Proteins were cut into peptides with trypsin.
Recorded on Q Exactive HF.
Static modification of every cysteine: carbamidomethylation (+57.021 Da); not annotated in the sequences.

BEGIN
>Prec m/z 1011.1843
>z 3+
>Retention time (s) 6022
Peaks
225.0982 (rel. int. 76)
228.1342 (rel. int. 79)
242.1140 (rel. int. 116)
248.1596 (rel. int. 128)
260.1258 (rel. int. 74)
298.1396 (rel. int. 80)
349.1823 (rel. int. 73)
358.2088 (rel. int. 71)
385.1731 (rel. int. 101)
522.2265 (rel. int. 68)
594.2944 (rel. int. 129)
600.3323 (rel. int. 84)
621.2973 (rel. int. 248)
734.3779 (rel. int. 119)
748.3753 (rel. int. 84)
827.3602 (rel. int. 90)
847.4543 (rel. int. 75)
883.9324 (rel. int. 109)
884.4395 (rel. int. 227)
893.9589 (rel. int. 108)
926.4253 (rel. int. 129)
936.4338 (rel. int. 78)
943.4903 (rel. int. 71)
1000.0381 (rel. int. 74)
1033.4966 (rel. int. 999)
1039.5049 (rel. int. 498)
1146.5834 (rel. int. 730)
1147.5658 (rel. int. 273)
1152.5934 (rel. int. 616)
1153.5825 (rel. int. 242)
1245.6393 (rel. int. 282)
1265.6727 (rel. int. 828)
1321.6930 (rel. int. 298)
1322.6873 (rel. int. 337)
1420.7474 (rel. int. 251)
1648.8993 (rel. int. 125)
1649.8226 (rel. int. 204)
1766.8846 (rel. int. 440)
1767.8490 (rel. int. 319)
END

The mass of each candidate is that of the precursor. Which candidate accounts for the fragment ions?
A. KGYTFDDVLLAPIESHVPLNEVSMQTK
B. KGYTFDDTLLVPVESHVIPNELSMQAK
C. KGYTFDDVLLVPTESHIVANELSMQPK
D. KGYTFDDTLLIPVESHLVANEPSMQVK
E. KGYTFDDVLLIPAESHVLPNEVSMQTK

Option E: KGYTFDDVLLIPAESHVLPNEVSMQTK. Totals of matched b and y ions: 13 for A, 2 for B, 5 for C, 2 for D and 18 for E.

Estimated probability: 99%
Assignments: 225.0982 [internal-SH], 248.1596 [y2], 298.1396 [internal-PAE], 349.1823 [b3], 358.2088 [y3-18], 385.1731 [internal-PAES], 522.2265 [internal-PAESH], 594.2944 [y5], 621.2973 [internal-PAESHV], 827.3602 [b7], 883.9324 [y16^2+], 884.4395 [y16^2+ M+1], 893.9589 [b16^2+], 926.4253 [b8], 936.4338 [y8], 943.4903 [b17^2+], 1000.0381 [b18^2+], 1033.4966 [y9], 1039.5049 [b9], 1146.5834 [y10], 1152.5934 [b10], 1245.6393 [y11], 1265.6727 [b11], 1649.8226 [b15], 1766.8846 [y16]